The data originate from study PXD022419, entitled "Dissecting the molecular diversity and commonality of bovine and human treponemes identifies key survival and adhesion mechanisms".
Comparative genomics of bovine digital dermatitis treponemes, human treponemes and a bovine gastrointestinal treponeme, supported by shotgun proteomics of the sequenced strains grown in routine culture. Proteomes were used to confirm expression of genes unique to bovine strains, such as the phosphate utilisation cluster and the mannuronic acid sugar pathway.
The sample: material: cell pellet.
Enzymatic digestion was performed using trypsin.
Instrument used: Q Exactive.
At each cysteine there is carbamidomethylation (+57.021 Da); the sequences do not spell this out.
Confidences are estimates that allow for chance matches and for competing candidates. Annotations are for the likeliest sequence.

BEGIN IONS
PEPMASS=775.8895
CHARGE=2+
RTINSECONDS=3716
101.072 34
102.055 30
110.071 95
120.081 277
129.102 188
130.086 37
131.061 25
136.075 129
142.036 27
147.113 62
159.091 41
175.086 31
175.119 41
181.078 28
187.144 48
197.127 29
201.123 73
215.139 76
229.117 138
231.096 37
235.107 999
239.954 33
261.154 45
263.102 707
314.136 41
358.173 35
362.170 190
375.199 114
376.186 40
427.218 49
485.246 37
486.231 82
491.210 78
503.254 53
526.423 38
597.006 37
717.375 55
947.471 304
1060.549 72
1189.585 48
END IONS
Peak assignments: {"101.072": "Imm-Q", "102.055": "Imm-E", "120.081": "Imm-F", "129.102": "y1-H2O", "130.086": "y1-NH3", "147.113": "y1", "187.144": "IT-CO internal", "197.127": "IT-H2O internal", "201.123": "VE-CO internal", "215.139": "IT internal", "229.117": "VE internal", "231.096": "TE internal", "235.107": "a2", "261.154": "y2", "263.102": "b2", "358.173": "y3-NH3", "362.170": "b3", "375.199": "y3", "376.186": "FVE internal", "485.246": "y4-H2O", "486.231": "y4-NH3", "491.210": "b4", "503.254": "y4", "717.375": "y6", "947.471": "y8", "1060.549": "y9", "1189.585": "y10"}
Assignment: DFVEITETLQNNK
Estimated confidence: 99%
Not ruled out: none
Calculated mass: 1549.7624 Da
Backbone bonds with an ion: 9 of 12
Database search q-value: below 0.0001
Source protein: AAA+ ATPase domain-containing protein (HMPREF9195_02261, A0AA87NSS3)
Location: 258-270
Observed mass: 1549.764 Da
Order taken from the database: D1-F2, T6-E7, T8-L9